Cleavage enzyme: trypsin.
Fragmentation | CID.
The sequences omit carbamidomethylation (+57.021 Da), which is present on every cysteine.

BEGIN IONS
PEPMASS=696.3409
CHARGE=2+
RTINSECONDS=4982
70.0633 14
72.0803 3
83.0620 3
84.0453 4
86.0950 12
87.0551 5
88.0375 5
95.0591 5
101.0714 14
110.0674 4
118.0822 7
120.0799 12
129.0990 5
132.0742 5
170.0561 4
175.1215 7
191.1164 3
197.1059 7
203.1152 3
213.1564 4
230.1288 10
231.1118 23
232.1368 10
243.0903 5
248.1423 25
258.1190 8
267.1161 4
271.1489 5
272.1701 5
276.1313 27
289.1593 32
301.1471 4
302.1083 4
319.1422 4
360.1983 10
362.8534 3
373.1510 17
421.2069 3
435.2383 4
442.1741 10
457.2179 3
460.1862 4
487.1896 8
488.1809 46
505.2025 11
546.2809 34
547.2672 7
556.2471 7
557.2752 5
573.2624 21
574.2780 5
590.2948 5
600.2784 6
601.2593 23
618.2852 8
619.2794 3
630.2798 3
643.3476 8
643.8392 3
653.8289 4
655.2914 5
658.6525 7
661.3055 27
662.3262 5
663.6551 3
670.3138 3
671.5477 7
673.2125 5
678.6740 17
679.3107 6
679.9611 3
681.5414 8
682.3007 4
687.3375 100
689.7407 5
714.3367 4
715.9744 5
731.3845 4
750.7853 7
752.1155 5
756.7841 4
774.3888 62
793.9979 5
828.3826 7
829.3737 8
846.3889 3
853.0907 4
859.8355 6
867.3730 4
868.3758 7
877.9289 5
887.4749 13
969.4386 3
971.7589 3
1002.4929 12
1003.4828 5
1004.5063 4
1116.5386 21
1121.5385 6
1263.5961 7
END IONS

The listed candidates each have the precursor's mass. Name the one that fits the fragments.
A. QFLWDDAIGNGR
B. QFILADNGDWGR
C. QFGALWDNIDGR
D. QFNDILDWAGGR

Candidate D, QFNDILDWAGGR. Matched b and y ions by option: 5 for A, 5 for B, 5 for C and 16 for D.

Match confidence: 99%
Fragment matches:
84.05 → imm Q-NH3
86.10 → imm L/I
87.06 → imm N
88.04 → imm D
101.07 → a1
120.08 → imm F
175.12 → y1
232.14 → y2
248.14 → a2
258.12 → b2-H2O
271.15 → y3-H2O
276.13 → b2
289.16 → y3
360.20 → y4
373.15 → b3-NH3
435.24 → y8-H2O++
487.19 → b4-H2O
488.18 → b4-NH3
505.20 → b4
546.28 → y5
590.29 → a5
600.28 → b5-H2O
601.26 → b5-NH3
618.29 → b5
661.31 → y6
687.34 → precursor-H2O++
714.34 → b6-NH3
731.38 → b6
774.39 → y7
828.38 → b7-H2O
829.37 → b7-NH3
846.39 → b7
887.47 → y8
1002.49 → y9
1116.54 → y10
1263.60 → y11